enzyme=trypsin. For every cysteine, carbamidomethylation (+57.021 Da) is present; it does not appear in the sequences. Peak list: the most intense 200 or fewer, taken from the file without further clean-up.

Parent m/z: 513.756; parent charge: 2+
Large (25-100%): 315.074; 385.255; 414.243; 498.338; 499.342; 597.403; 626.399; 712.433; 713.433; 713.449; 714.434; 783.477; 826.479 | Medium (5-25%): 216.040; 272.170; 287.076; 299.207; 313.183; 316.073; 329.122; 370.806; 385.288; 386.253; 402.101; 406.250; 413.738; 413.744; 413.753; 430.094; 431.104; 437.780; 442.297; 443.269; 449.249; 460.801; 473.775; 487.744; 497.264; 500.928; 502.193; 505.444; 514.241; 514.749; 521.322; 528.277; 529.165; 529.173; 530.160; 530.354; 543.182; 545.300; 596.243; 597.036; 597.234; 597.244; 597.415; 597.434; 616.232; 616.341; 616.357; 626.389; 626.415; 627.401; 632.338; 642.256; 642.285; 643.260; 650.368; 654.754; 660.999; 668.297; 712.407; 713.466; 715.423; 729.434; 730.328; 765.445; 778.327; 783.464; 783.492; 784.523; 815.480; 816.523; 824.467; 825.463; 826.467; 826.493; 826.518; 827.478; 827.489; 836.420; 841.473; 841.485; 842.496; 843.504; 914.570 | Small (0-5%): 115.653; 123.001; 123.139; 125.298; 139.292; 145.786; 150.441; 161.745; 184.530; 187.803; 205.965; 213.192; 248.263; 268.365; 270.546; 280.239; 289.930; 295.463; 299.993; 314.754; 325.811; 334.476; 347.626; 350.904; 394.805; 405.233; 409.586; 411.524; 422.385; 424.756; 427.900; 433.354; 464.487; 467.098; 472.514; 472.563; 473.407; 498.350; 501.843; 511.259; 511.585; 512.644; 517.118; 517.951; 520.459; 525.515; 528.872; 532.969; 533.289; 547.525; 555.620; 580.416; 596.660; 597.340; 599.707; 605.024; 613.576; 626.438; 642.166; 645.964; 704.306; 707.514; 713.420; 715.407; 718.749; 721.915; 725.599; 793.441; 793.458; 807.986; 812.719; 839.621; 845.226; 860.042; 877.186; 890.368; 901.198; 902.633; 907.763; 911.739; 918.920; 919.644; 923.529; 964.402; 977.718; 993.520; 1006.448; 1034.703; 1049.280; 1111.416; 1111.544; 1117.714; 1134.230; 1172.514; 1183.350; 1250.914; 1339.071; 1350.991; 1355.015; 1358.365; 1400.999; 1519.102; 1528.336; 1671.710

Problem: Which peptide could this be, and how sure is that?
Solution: Y(+79.97)ADVIIPR, probability 99%

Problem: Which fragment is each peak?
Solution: 272.170 [y2 +PR]; 385.255 [y3 +I]; 498.338 [y4 +I]; 597.403 [y5 +V]; 299.207 [y5 2+]; 712.433 [y6 +D]; 783.477 [y7 +A]; 315.074 [b2 +Y(+79.97)A]; 430.094 [b3 +D]; 529.173 [b4 +V]; 642.256 [b5 +I]; 765.445 [y7-H2O]; 216.040 [a1]; 287.076 [a2]; 402.101 [a3]; 499.342 [y4 13C]

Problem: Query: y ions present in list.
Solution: y2, y3, y4, y5, y6 and y7.

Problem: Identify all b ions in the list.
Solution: b2, b3, b4 and b5.

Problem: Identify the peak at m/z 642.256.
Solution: m/z 642.256 is b5: the first 5 residues (YADVI), charge 1+.